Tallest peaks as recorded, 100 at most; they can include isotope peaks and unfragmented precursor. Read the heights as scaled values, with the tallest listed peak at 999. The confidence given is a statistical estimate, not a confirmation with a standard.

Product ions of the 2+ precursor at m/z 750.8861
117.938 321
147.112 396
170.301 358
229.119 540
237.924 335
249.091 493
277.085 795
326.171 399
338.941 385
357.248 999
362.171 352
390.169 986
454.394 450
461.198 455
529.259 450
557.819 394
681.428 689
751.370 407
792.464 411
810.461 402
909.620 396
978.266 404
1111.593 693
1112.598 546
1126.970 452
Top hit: M[Oxidation]EIATEEPLNPIK
ID confidence: confident, 99%
Modifications: oxidation on M1; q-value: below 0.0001; Organism: Mus musculus; Observed mass: 1499.758 Da; Stretches of unproven order: M1-E2, T5-E6, P8-N10, P11-I12
Ion assignments:
- y1, 147.112
- a2, 249.091
- b2, 277.085
- b3-CH4SO, 326.171
- y3, 357.248
- a3, 362.171
- b3, 390.169
- b4, 461.198
- y6, 681.428
- y7-H2O, 792.464
- y7, 810.461
- y10, 1111.593
- y10 isotope, 1112.598

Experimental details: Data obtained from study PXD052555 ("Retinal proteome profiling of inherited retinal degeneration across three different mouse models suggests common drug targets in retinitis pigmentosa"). Origin (species): Mus musculus. Retinal proteomes of inherited retinal degeneration mouse models were compared with age- and sex-matched wild-type mice to find shared disease pathways and possible drug targets in retinitis pigmentosa. This set holds the rd10 cohort reared in darkness to postnatal day 28, then moved to cyclic light and sampled at postnatal day 38, with 6 rd10 and 6 wild-type retinas analysed by data-dependent acquisition. The sample: material: retina; genotype: Pde6b rd10 homozygous; health: retinitis pigmentosa model; time: postnatal day 38; setting: dark rearing to postnatal day 28, then cyclic light rearing for 9 days; sex: female. The protein sample was treated with trypsin for digestion. The mass spectrometer used was Q Exactive, with HCD as the fragmentation method.